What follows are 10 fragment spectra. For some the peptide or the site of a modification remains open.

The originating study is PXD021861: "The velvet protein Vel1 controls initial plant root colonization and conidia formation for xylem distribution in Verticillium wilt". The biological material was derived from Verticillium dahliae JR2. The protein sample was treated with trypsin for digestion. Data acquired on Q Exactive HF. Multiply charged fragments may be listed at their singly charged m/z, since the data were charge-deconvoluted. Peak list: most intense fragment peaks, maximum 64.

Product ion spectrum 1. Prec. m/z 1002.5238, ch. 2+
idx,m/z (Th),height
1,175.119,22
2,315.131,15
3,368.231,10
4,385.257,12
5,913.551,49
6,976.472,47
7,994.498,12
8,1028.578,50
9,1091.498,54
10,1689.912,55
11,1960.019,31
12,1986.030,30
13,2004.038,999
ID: AQDIQLVADDLTVTNPIR, carrying a sodium ion in place of a proton (+21.982 Da) at an undetermined site (40%)
Explained peaks: 2004.038 parent | 1689.912 y15 | 1091.498 b10 | 1028.578 y9 | 913.551 y8 | 976.472 b9 | 175.119 y1 | 315.131 b3 | 385.257 y3 | 368.231 y3-NH3

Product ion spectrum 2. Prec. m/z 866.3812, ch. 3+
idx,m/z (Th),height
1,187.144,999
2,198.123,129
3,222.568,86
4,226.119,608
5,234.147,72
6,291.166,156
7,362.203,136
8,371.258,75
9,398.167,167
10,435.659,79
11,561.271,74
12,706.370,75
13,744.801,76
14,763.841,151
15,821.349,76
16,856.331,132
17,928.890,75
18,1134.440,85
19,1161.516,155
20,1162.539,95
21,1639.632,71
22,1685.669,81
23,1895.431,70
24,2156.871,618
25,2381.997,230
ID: TIPQGDEDVDGNGHGTHC(+57.02)SGTVAGSK at M+1 (85%)
Matched intensity: 78% | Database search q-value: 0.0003
Explained peaks: 187.144 a2 | 2156.871 y22 | 226.119 int(PQ) | 2381.997 y24 | 398.167 int(PQGD) | 291.166 y3 | 1161.516 y12 | 763.841 y16++ | 362.203 y4 | 198.123 int(PQ-CO) | 821.349 y17++ | 706.370 y8 | 234.147 y2

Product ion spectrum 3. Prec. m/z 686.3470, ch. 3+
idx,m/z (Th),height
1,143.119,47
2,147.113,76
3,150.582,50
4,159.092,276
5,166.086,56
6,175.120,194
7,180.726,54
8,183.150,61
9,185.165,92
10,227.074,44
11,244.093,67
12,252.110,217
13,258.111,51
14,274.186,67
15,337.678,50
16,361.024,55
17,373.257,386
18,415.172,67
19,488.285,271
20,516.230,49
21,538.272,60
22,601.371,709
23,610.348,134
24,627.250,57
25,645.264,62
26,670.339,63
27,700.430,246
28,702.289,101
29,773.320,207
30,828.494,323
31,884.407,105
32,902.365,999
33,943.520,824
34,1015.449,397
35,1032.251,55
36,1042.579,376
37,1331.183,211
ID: (+57.02)-GHYTEGAELVDQVLDVVR (60%) or GH(+57.02)YTEGAELVDQVLDVVR (15%)
These differ only in where the modification sits.
Explained peaks, taking the likeliest candidate: 902.365 b8 | 943.520 y8 | 601.371 y5 | 1015.449 b9 | 373.257 y3 | 1042.579 y9 | 828.494 y7 | 488.285 y4 | 700.430 y6 | 252.110 b2 | 773.320 b7 | 175.120 y1 | 702.289 b6 | 244.093 int(DQ) | 415.172 b3 | 274.186 y2 | 645.264 b5 | 627.250 b5-H2O | 258.111 int(EGA) | 516.230 b4

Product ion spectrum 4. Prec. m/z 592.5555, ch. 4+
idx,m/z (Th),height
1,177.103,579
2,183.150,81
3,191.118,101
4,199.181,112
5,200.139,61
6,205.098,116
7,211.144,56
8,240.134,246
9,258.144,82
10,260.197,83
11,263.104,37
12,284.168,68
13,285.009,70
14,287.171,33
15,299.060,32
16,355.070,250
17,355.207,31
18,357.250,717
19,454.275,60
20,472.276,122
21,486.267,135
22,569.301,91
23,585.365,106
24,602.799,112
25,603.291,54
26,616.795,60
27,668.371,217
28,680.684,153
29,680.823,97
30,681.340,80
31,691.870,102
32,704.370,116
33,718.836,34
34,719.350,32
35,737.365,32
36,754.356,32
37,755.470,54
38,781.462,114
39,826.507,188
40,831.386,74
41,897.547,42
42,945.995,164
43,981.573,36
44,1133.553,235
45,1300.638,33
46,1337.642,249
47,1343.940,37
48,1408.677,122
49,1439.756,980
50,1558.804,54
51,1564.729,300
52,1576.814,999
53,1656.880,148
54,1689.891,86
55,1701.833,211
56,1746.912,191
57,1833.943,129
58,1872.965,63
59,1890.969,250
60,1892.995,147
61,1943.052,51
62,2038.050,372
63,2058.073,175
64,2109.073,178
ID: GTVAFGSGLHGWAFTIRQFASR at M+1 (90%)
Matched intensity: 39% | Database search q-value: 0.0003
Explained peaks: 1576.814 y13 | 1439.756 y12 | 2038.050 y18 | 1890.969 y17 | 240.134 b3-H2O | 1746.912 y15 | 2109.073 y19 | 945.995 y17++ | 1833.943 y16 | 691.870 y11++ | 1689.891 y14 | 258.144 b3 | 1872.965 y17-H2O | 1558.804 y13-H2O

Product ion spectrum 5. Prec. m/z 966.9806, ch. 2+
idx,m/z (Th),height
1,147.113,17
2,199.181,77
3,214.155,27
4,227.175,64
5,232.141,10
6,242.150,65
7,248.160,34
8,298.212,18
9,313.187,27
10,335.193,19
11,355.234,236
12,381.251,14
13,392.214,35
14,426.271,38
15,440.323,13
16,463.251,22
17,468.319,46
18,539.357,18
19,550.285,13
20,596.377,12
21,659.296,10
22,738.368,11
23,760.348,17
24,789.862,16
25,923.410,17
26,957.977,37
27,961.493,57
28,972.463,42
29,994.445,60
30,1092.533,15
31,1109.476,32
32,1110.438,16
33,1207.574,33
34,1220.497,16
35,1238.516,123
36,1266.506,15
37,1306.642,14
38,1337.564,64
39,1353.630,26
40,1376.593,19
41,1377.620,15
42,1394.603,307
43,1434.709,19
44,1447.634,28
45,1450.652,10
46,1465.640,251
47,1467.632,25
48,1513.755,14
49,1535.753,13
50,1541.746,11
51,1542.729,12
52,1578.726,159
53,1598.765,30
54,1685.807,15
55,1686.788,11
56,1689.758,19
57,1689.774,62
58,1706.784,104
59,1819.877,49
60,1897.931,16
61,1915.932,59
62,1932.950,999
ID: LLQLAGVEDAYTSSAGSTK plus a sodium ion in place of a proton (+21.982 Da), site not determined (90%)
Explained peaks: 1932.950 parent | 1394.603 y14 | 1465.640 y15 | 355.234 b3 | 1578.726 y16 | 1238.516 y12 | 1706.784 y17 | 199.181 a2 | 242.150 int(LQ) | 227.175 b2 | 961.493 b9 | 1819.877 y18 | 468.319 b4 | 972.463 y10 | 426.271 int(LQLA) | 957.977 parent-H2O++ | 392.214 y4 | 248.160 y2 | 1109.476 y11 | 1598.765 b16 | 1447.634 y15-H2O | 313.187 int(QLA) | 214.155 int(LQ-CO) | 463.251 y5 | 1376.593 y14-H2O | 1689.758 y17-NH3 | 335.193 y3 | 539.357 b5 | 147.113 y1 | 1220.497 y12-H2O | 789.862 y16++ | 1685.807 b17 | 1513.755 a15 | 440.323 a4 | 550.285 y6 | 596.377 b6 | 1541.746 b15 | 738.368 y8

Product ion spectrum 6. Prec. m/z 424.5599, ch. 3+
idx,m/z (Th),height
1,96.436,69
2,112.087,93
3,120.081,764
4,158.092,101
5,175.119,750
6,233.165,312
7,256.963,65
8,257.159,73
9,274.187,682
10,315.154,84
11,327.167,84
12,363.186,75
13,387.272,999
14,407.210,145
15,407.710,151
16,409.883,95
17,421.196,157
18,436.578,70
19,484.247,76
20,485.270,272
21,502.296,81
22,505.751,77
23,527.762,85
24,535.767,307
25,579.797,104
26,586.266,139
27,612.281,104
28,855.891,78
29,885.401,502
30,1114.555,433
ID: LFGVTTLDIVR plus a calcium ion in place of two protons (+37.947 Da), site not determined (90%)
Explained peaks: 387.272 y3 | 120.081 imm(F) | 175.119 y1 | 274.187 y2 | 885.401 b8 | 233.165 a2 | 579.797 y10++ | 158.092 y1-NH3 | 112.087 imm(R-NH3) | 327.167 y5++ | 257.159 y2-NH3

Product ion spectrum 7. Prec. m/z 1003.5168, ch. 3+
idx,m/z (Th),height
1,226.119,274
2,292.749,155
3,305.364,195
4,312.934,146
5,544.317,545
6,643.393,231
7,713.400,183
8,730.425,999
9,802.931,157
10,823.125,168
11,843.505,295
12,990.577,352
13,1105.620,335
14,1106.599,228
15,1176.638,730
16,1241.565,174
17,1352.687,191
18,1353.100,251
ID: GMPIASEMLDTISPQFLADFISVGAIGAR at M+1 (90%)
Matched intensity: 74% | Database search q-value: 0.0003
Explained peaks: 730.425 y8 | 1176.638 y12 | 544.317 y6 | 990.577 y10 | 1105.620 y11 | 843.505 y9 | 226.119 int(PQ) | 643.393 y7 | 1352.687 y26-H2O++ | 713.400 y8-NH3

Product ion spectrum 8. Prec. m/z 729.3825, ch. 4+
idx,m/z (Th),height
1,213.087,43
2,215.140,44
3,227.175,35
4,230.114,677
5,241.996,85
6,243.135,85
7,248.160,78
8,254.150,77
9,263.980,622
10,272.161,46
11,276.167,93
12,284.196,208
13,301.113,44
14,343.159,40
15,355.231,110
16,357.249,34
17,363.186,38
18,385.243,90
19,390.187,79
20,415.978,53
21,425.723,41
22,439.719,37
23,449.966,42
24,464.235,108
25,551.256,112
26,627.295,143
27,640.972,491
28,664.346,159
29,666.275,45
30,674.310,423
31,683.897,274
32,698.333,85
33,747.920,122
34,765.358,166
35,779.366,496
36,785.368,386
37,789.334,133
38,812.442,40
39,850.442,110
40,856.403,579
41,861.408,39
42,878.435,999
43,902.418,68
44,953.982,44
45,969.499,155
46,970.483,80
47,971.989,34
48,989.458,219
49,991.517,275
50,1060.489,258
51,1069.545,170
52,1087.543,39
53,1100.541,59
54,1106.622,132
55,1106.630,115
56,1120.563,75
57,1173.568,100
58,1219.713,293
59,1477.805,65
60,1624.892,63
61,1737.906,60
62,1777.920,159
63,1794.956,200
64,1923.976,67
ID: SKGVPIKLSALIN(+0.98)DTTGTM(+15.99)IASAYTDTK at M+1 (85%) or SKGVPIKLSALINDTTGTM(+15.99)IASAYTDTK at M+2 (5%)
A deamidated peptide is hard to tell from a heavier isotope of the unmodified one.
Matched intensity: 15%
Explained peaks, taking the likeliest candidate: 856.403 y8 | 785.368 y7 | 969.499 y9 | 627.295 y5 | 464.235 y4 | 698.333 y6 | 248.160 y2 | 363.186 y3

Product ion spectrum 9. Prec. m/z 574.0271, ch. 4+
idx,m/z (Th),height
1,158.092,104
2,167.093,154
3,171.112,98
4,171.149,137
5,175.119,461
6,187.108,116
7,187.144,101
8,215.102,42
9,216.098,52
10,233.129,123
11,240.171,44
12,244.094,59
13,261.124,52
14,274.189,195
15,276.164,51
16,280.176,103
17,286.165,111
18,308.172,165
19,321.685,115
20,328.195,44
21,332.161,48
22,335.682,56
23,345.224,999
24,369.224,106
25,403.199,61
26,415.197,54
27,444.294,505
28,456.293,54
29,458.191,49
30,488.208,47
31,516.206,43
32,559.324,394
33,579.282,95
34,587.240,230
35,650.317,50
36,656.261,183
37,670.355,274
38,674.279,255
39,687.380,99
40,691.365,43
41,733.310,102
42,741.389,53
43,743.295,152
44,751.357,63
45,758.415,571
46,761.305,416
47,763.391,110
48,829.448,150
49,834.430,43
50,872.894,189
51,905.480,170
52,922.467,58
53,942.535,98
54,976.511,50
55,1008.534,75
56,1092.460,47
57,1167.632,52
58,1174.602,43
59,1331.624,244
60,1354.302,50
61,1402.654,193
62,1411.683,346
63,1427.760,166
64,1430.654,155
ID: unassigned

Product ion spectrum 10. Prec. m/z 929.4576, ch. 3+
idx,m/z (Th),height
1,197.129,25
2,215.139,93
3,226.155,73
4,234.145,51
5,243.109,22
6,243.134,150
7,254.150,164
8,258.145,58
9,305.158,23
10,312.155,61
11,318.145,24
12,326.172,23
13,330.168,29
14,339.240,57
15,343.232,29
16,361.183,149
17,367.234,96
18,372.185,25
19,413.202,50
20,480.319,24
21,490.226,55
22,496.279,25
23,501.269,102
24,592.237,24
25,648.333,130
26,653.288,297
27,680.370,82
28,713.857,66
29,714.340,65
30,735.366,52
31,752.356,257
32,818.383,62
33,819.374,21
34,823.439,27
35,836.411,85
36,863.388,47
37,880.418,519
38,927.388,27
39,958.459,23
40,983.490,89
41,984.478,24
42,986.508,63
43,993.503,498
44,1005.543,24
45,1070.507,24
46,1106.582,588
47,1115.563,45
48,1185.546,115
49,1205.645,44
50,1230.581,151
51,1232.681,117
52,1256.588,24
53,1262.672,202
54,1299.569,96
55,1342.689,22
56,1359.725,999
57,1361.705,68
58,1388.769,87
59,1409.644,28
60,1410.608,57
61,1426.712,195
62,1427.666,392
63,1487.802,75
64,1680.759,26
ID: (+57.02)-KSEVFSTFSDNQPGVLIQVYEGER (45%) or K(+57.02)SEVFSTFSDNQPGVLIQVYEGER (20%) or KSE(+57.02)VFSTFSDNQPGVLIQVYEGER (10%)
These differ only in where the modification sits.
Explained peaks, taking the likeliest candidate: 1359.725 y12 | 1106.582 y9 | 880.418 y7 | 993.503 y8 | 1427.666 b12 | 653.288 y5 | 752.356 y6 | 1262.672 y11 | 254.150 int(PGV) | 361.183 y3 | 648.333 b5 | 1185.546 b10 | 501.269 b4 | 1299.569 b11 | 367.234 int(PGVL) | 983.490 b8 | 836.411 b7 | 680.370 y12++ | 1487.802 y13 | 714.340 b12++ | 1410.608 b12-NH3 | 490.226 y4 | 735.366 b6 | 863.388 y7-NH3 | 1205.645 y10 | 1409.644 b12-H2O | 1680.759 b15 | 1070.507 b9 | 480.319 int(PGVLI) | 318.145 y5-H2O++ | 1342.689 y12-NH3 | 243.109 int(NQ) | 819.374 b7-NH3